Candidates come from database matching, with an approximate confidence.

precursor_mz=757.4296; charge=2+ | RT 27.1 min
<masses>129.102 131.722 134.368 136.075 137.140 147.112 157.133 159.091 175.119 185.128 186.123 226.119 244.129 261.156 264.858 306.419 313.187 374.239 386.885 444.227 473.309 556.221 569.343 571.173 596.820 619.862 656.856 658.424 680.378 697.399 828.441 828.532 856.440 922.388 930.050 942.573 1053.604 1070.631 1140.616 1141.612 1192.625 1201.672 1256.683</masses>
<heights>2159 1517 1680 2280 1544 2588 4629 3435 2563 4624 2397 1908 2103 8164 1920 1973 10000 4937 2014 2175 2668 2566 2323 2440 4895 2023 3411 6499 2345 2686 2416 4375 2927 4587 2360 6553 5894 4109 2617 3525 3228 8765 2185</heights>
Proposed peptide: ALQMQNAVK[Carbamidomethyl]VINK
Confidence: strong
Chemical formula: C65H116N20O19S
Error: +0.0 ppm
Bond coverage: 10 of 12
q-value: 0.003
Protein match: Endonuclease/exonuclease/phosphatase (Fjoh_0074, A5FNW0)
Organism: Flavobacterium johnsoniae
Residues whose order the peaks leave open: A1-L2, A7-V8
Ion assignments: 313.19 -> b3+, 1201.67 -> y10+, 261.16 -> y2+, 942.57 -> y8+, 658.42 -> y5+, 1053.60 -> y9-NH3+, 374.24 -> y3+, 157.13 -> a2+, 185.13 -> b2+, 828.53 -> y7+, 1070.63 -> y9+, 1141.61 -> b10+ isotope, 656.86 -> y11-NH3++, 856.44 -> b8+, 473.31 -> y4+, 1140.62 -> b10+, 147.11 -> y1+, 828.44 -> a8+, 444.23 -> b4+, 129.10 -> y1-H2O+, 244.13 -> y2-NH3+

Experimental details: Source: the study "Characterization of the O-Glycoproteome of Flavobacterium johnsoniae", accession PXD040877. The material is from Flavobacterium johnsoniae UW101. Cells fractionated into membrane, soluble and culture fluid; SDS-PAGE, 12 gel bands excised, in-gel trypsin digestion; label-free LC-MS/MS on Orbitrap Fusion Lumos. Recorded for this sample: strain: UW101; extract: SDS-PAGE gel bands, trypsin digest. The enzyme used for digestion was trypsin. Instrument for these spectra: Orbitrap Fusion Lumos.